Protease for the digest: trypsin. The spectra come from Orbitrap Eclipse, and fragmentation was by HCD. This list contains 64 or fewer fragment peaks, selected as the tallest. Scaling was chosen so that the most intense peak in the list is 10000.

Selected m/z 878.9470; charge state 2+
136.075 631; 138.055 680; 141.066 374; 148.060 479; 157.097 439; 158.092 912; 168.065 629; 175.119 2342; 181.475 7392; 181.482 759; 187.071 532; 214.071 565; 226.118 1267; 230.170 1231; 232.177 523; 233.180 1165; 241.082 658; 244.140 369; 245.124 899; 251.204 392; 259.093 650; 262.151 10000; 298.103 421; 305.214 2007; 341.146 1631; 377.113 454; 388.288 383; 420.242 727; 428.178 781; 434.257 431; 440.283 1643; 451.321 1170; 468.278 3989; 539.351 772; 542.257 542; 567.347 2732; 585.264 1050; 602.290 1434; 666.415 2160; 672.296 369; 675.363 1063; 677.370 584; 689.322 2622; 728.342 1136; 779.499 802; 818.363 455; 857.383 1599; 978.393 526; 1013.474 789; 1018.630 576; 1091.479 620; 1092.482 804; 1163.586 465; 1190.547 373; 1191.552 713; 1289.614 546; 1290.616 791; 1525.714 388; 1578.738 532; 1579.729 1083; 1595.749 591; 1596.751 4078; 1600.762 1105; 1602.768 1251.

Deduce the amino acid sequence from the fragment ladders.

The uncharged mass of the precursor at m/z 878.9470 (2+) is 1755.879 Da.

The y ions, taken from the C-terminus, build up from water plus a proton (19.018):
y1 175.119: +156.101 = R
y2 262.151: +87.032 = S
y ion 602.290: +340.139 = a stretch of undetermined residues
y ion 689.322: +87.032 = S
y ion 818.363: +129.041 = E
y ion 978.393: +160.030 = C(+57.02)
y ion 1091.479: +113.086 = L/I
y ion 1190.547: +99.068 = V
y ion 1289.614: +99.067 = V
Delta (MH+ - last y): 467.27 = Y with the terminal +304.21

b ions in order from the N-terminus, measured from a proton (1.007):
b1 468.278: +467.271 = Y with the terminal +304.21
b2 567.347: +99.069 = V
b3 666.415: +99.068 = V
b4 779.499: +113.084 = L/I

Partial sequence: (+304.21)-YVVLC(+57.02)ES[340.139 Da]SR. Each L may be isoleucine.

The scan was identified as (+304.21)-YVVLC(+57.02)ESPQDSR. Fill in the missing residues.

PQD accounts for the 340.139 gap (calc. 340.138).
The peptide's calculated mass is 1755.879 Da.

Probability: 0.99
Assigned peaks: 175.119: y1 | 262.151: y2 | 602.290: y5 | 689.322: y6 | 818.363: y7 | 978.393: y8 | 1091.479: y9 | 1190.547: y10 | 1289.614: y11 | 468.278: b1 | 567.347: b2 | 666.415: b3 | 779.499: b4 | 158.092: y1-NH3 | 244.140: y2-H2O | 245.124: y2-NH3 | 585.264: y5-NH3 | 672.296: y6-NH3 | 440.283: a1 | 539.351: a2 | 226.118: PQ internal | 341.146: PQD internal | 377.113: C(+57.02)ES internal | 428.178: SPQD internal | 136.075: Imm-Y | 305.214: cleaved tag | 1092.482: y9 iso1 | 1290.616: y11 iso1